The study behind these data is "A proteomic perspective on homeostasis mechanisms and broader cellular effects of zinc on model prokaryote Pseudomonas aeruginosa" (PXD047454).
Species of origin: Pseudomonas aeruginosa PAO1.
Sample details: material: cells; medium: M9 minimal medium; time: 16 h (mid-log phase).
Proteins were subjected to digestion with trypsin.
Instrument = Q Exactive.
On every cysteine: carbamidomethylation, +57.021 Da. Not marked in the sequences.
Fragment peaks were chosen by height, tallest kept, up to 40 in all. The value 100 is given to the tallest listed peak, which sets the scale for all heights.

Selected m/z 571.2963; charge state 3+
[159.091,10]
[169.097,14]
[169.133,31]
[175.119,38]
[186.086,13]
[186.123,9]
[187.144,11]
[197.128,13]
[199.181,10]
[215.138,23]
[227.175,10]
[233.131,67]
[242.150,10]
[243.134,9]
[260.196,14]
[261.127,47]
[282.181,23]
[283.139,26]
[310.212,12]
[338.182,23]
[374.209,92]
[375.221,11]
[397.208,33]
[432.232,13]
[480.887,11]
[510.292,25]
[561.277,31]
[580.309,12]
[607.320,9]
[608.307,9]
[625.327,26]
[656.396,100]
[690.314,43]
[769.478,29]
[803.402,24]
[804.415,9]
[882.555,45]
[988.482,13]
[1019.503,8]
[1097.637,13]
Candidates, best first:
  QITPANVGQLEEAWR (prob. 99%)
Mods: none
Calculated monoisotopic mass: 1710.8689 Da
Share of listed intensity explained: 26%
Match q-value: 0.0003
Protein's organism: Pseudomonas aeruginosa
Neutral mass: 1710.867 Da
Residues the ladder does not order: Q1-I2, T3-N6, G8-Q9, A13-W14
Fragment assignments: 175.119 (y1 +R) | 432.232 (y3 +AW) | 561.277 (y4 +E) | 690.314 (y5 +E) | 803.402 (y6 +L) | 988.482 (y8 +GQ) | 242.150 (b2 +QI) | 625.327 (b6) | 607.320 (b6-18) | 608.307 (b6-17) | 283.139 (internal-PAN) | 159.091 (immonium W)